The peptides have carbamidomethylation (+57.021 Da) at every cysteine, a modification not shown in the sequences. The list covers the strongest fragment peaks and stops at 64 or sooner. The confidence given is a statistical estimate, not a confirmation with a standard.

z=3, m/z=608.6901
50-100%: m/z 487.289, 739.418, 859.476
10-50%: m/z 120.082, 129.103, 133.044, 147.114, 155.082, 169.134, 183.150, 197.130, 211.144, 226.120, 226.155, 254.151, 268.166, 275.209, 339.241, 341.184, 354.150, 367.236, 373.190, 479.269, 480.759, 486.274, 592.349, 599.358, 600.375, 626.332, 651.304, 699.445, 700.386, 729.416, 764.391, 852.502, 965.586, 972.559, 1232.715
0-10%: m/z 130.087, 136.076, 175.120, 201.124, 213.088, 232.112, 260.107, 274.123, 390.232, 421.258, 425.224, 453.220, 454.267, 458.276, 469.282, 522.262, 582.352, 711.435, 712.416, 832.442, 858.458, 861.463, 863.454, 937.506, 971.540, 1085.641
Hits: {"LPGVPQFILCVLPDKK": "99%"}
Formula: C86H142N20O21S
Theoretical neutral mass: 1823.0379 Da
Precursor mass error: +5.8 ppm
Observed mass: 1823.048 Da
Residues whose order the peaks leave open: L1-P2, P5-Q6
Peak assignments:
y_1 147.114
y_2 275.209
y_3 390.232
y_4 487.289
y_5 600.375
y_6 699.445
y_7 859.476
y_8 972.559
y_9 1085.641
y_10 1232.715
y_12^2 729.416
b_2 211.144
b_3 268.166
b_4 367.236
b_6 592.349
b_7 739.418
b_8 852.502
b_9 965.586
y_1-H2O 129.103
y_1-NH3 130.087
y_4-H2O 469.282
a_2 183.150
a_4 339.241
internal PG 155.082
internal VP-CO 169.134
internal VP 197.130
internal PD 213.088
internal PQ 226.120
internal CV-CO 232.112
internal PGV 254.151
internal CV 260.107
internal LC 274.123
internal PDK 341.184
internal PQF 373.190
internal LPDK 454.267
internal PQFI 486.274
internal PQFIL 599.358
internal PGVPQF 626.332
Imm-F 120.082
Imm-C(cam) 133.044

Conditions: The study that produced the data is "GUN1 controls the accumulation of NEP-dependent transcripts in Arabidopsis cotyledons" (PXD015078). Origin (species): Arabidopsis thaliana. Experimental condition: strain: Col-0; genotype: wild type; material: seedlings (cotyledons); treatment: lincomycin; time: 6 days after sowing; extract: soluble protein fraction. The digesting enzyme was trypsin. Instrument for these spectra: Q Exactive.